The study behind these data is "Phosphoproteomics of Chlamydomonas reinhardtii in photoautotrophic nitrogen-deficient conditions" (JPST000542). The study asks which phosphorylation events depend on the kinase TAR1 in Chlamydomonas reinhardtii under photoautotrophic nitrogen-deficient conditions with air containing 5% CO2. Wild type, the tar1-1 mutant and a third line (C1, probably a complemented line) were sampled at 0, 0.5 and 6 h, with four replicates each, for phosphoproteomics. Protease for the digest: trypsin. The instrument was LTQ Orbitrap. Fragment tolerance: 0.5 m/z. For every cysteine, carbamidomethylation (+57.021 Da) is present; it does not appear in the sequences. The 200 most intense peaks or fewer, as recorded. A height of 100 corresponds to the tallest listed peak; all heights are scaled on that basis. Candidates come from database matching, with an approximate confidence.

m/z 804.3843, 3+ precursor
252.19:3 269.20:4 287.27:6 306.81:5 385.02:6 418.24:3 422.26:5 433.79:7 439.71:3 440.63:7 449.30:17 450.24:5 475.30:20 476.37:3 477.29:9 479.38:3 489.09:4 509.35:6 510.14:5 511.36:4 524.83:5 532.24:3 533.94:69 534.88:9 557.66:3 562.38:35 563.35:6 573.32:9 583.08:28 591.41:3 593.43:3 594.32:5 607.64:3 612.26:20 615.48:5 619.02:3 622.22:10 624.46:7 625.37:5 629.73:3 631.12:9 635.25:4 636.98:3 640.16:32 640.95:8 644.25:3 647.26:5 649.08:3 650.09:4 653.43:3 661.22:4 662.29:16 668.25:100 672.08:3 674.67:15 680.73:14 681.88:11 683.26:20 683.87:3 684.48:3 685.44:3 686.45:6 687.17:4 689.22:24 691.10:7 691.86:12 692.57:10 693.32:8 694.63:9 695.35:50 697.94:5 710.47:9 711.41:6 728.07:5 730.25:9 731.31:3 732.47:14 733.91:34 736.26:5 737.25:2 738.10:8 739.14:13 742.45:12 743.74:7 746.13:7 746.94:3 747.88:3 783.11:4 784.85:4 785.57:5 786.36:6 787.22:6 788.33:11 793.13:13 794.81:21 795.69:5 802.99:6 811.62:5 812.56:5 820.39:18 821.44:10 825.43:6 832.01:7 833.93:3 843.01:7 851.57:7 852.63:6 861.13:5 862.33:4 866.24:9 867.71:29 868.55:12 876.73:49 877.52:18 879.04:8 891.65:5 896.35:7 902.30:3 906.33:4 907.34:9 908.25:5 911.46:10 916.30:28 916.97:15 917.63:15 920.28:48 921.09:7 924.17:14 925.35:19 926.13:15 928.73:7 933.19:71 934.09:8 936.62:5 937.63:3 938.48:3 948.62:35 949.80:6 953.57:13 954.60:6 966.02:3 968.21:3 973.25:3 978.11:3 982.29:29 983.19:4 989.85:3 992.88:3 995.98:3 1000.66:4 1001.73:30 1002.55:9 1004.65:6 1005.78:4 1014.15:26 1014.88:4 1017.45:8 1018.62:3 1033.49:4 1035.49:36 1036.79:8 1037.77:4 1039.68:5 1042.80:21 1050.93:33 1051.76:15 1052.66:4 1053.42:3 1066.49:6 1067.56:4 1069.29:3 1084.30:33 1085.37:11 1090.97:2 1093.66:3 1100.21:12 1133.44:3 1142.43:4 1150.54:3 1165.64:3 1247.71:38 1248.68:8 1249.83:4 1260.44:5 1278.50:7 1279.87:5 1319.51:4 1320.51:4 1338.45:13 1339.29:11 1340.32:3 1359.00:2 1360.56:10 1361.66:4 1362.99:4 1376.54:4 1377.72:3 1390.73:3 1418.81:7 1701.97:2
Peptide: VLVHIEEQSPDIGQGVHGMGT(ph)K
Certainty: 0.99
Not ruled out: none close
Modified residues: phosphorylation on T21; Formula: C100H164N29O36PS; Monoisotopic mass: 2410.1352 Da; Mass error: -1.7 ppm; Matched intensity: 49%; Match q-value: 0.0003
Annotated peaks:
418.24: y4-H3PO4
449.30: b4
450.24: b4 13C
475.30: y5-H3PO4
476.37: y5-H3PO4 13C
477.29: y10-H3PO4++
533.94: y11-H3PO4++
562.38: b5
563.35: b5 13C
573.32: y5
583.08: y11++
612.26: y6-H3PO4
640.16: y12++ or y13-H3PO4++
668.25: y19-H3PO4+++
689.22: y13++
710.47: y6
732.47: y14++
733.91: y20+++
793.13: b15-H2O++
820.39: b7
821.44: b7 13C
866.24: y8
876.73: y17-H3PO4++
920.28: b17++
925.35: y17++
933.19: y18-H3PO4++
948.62: b8 or b18++
953.57: y10-H3PO4
954.60: y10-H3PO4 13C
982.29: y18++
1001.73: y19-H3PO4++
1014.15: b19++
1035.49: b9
1042.80: b20++
1050.93: y19++
1084.30: b21-H3PO4++
1100.21: y20++
1247.71: b11
1248.68: b11 13C
1360.56: b12
1361.66: b12 13C
1701.97: b16